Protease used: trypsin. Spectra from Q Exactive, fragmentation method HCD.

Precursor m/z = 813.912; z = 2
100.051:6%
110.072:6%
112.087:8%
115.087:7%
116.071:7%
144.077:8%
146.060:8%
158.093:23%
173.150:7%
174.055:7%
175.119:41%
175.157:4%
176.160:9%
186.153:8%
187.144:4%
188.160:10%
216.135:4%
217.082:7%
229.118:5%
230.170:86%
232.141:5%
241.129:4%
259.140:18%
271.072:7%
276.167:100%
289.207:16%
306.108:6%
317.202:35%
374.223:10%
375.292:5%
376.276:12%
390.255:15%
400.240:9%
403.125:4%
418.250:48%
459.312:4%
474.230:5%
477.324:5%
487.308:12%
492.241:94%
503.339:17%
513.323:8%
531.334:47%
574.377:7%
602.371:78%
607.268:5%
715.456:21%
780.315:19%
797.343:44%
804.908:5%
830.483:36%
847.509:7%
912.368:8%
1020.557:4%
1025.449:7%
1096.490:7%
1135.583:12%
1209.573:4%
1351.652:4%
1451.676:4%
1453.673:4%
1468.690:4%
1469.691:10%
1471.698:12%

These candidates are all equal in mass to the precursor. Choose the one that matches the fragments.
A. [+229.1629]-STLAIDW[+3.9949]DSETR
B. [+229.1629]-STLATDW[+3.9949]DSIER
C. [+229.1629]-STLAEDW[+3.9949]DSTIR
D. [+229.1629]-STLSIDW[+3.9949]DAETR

Answer A: [+229.1629]-STLAIDW[+3.9949]DSETR. Matched b and y fragment ions: 18 for A, 8 for B, 8 for C and 8 for D.

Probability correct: 0.90
Assigned peaks: 276.17 [y2] | 492.24 [y4] | 230.17 [whole tag] | 602.37 [b4] | 418.25 [b2] | 531.33 [b3] | 797.34 [y6] | 175.12 [y1] | 830.48 [b6] | 317.20 [b1] | 158.09 [y1-NH3] | 715.46 [b5] | 780.32 [y6-NH3] | 259.14 [y2-NH3] | 503.34 [a3] | 289.21 [a1] | 390.26 [a2] | 1135.58 [b8] | 400.24 [b2-H2O] | 912.37 [y7] | 112.09 [imm(R-NH3)] | 513.32 [b3-H2O] | 1096.49 [y9] | 217.08 [int(SE)] | 1025.45 [y8] | 574.38 [a4] | 306.11 [int(DW[+3.9949])] | 474.23 [y4-H2O] | 607.27 [y5] | 229.12 [int(ID)] | 804.91 [p-H2O^2] | 1020.56 [b7] | 1209.57 [y10] | 1351.65 [b10]